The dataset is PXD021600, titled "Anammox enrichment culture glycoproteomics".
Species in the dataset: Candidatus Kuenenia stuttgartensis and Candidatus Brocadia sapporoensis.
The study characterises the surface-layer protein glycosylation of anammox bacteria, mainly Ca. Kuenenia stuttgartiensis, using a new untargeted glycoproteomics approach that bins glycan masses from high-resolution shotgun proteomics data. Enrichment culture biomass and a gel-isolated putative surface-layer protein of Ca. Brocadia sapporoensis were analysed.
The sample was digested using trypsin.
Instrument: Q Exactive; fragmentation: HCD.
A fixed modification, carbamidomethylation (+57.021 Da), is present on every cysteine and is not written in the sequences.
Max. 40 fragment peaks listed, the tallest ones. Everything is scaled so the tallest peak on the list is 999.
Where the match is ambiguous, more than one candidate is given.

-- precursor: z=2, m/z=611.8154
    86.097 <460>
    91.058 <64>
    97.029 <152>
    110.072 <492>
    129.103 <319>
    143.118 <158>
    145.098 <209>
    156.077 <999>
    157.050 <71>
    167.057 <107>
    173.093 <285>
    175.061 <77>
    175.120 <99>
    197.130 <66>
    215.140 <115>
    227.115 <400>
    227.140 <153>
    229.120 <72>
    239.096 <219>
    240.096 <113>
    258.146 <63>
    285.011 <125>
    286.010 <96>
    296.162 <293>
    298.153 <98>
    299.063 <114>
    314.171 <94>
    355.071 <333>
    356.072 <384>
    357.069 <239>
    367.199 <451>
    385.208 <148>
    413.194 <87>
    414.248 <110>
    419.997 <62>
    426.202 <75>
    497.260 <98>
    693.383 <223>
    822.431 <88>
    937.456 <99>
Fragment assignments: y1 (175.120) | y5 (497.260) | y7 (693.383) | y8 (822.431) | y9 (937.456) | b2 (173.093) | a2 (145.098) | immonium L/I (86.097) | immonium H (110.072)
Proposed sequence: TALDEPVHGGAR
Assignment confidence: 99%
Other candidates: none
Theoretical neutral mass: 1221.6102 Da
Matched intensity: 26%
Backbone bonds with an ion: 6 of 11
Order taken from the database: T1-A2, P6-V7, H8-A11